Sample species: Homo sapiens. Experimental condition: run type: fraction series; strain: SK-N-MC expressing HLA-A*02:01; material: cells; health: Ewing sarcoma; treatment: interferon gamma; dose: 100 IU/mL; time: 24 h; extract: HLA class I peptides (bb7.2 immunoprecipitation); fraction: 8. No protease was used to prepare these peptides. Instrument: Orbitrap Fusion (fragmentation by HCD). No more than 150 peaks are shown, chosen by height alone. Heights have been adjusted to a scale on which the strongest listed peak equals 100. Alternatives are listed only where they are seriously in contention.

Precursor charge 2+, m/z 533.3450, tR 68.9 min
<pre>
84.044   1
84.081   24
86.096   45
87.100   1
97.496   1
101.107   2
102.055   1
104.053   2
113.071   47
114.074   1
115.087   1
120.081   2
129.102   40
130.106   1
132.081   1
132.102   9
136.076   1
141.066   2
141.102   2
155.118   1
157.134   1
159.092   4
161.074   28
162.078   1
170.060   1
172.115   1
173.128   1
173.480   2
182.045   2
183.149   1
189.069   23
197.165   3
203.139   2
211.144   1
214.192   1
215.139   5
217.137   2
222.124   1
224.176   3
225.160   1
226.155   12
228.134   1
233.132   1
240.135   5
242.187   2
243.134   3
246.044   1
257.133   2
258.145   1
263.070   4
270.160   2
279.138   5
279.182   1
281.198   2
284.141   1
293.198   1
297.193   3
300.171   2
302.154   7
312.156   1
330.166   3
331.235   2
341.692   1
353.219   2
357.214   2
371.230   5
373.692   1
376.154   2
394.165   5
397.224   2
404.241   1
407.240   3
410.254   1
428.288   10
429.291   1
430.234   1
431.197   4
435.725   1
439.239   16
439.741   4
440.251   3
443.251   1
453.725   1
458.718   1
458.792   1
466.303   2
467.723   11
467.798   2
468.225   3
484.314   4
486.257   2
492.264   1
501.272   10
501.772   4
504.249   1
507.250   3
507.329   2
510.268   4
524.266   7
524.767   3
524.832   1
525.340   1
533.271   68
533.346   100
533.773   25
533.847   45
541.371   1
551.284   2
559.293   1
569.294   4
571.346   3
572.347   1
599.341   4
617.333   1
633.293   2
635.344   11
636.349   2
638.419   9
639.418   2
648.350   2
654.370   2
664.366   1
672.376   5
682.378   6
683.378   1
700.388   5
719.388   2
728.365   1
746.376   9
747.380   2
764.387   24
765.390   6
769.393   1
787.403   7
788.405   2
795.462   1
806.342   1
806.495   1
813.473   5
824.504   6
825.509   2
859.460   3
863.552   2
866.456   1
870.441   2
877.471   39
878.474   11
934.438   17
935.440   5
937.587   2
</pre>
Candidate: KLWPLPKAL
Confidence: 99%
Alternative assignments: none found
Elemental formula: C54H88N12O10
Calculated mass: 1064.6746 Da
Precursor mass error: +0.8 ppm
Matched intensity: 31%
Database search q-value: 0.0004
Taxon: Homo sapiens
Assigned peaks: imm. K-NH3 84.081, imm. L/I 86.096, imm. L/I 13C 87.100, a1+ 101.107, y1+ 132.102, imm. W 159.092, y2+ 203.139, a2+ 214.192, b2-H2O+ 224.176, b2-NH3+ 225.160, b2+ 242.187, y3+ 331.235, y7-NH3++ 404.241, b3-H2O+ 410.254, y4+ 428.288, y4+ 13C 429.291, b8-H2O++ 458.792, b8++ 467.798, precursor-NH3++ 524.832, precursor++ 533.346, precursor++ 13C 533.847, y5+ 541.371, y6+ 638.419, y6+ 13C 639.418, y7+ 824.504, y7+ 13C 825.509, b7+ 863.552, y8+ 937.587
Apparently also in the isolation window: GMLEKIDM[Oxidation]I [z=2] - b2+ 189.069, y2+ 279.138, b3+ 302.154, y3+ 394.165, b4+ 431.197, y4+ 507.250, b5+ 559.293, y5+ 635.344, b6+ 672.376, y6+ 764.387, b7+ 787.403, y7+ 877.471, b8+ 934.438